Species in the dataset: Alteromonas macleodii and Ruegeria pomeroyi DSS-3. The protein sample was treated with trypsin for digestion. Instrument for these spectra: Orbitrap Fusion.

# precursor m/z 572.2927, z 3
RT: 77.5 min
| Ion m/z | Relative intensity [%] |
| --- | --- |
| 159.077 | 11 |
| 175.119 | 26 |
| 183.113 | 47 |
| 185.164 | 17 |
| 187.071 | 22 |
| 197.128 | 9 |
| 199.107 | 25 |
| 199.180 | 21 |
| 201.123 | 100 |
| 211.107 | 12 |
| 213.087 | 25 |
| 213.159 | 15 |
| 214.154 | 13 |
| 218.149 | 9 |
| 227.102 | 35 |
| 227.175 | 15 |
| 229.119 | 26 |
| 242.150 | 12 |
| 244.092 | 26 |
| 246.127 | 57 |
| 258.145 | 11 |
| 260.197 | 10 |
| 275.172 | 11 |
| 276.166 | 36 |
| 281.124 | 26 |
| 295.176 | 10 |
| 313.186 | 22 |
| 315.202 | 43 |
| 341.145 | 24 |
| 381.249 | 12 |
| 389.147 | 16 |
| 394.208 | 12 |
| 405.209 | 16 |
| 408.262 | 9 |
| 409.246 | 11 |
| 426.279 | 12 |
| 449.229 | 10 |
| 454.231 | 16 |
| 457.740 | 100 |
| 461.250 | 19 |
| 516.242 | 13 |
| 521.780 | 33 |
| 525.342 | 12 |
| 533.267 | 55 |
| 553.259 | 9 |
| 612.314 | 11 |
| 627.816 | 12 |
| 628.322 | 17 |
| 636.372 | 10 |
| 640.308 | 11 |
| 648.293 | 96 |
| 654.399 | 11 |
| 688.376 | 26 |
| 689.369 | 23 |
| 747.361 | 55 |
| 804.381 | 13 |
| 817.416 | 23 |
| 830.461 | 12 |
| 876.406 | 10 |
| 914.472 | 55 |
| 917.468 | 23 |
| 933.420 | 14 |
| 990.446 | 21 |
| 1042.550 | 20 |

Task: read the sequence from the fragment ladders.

With m/z 572.2927 and charge 3+, the precursor has a neutral mass of 1713.856 Da.

y ions read from the C-terminal end; the starting point is water plus a proton (19.018):
y1 175.119: +156.101 = R
y2 276.166: +101.047 = T
y3 405.209: +129.043 = E
y4 533.267: +128.058 = Q
y5 648.293: +115.026 = D
y6 747.361: +99.068 = V
y7 876.406: +129.045 = E
y8 933.420: +57.014 = G
y9 990.446: +57.026 = G
What is left from the last y ion to MH+: 724.42 = a gap of unknown composition

b ions: N-terminus first, starting mass one proton (1.007):
b2 242.150: +241.143 = possibly L/I + Q (order not shown)
b3 313.186: +71.036 = A
b5 525.342: +212.156 = possibly L/I + V (order not shown)

Given the precursor mass, the b ion at 525.342 and the y ion at 990.446 break bonds that are 200.08 apart: possibly A + E (order not shown)

Putting the steps together: {241.143}A{212.156}{200.08}GGEVDQETR. This is not a full sequence.

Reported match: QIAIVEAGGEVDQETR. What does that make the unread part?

Gap 241.143 -> QI (241.143)
Gap 212.156 -> IV (212.152)
Gap 200.08 -> EA (200.080)
The whole peptide comes to 1713.853 Da, against 1713.856 measured.

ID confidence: secure, 99%
Marked peaks: y1 at 175.119, y2 at 276.166, y3 at 405.209, y4 at 533.267, y5 at 648.293, y6 at 747.361, y7 at 876.406, y8 at 933.420, y9 at 990.446, b2 at 242.150, b3 at 313.186, b5 at 525.342, y4-NH3 at 516.242, b3-H2O at 295.176, b4-H2O at 408.262, b4-NH3 at 409.246, b6-H2O at 636.372, a2 at 214.154, GGE internal at 244.092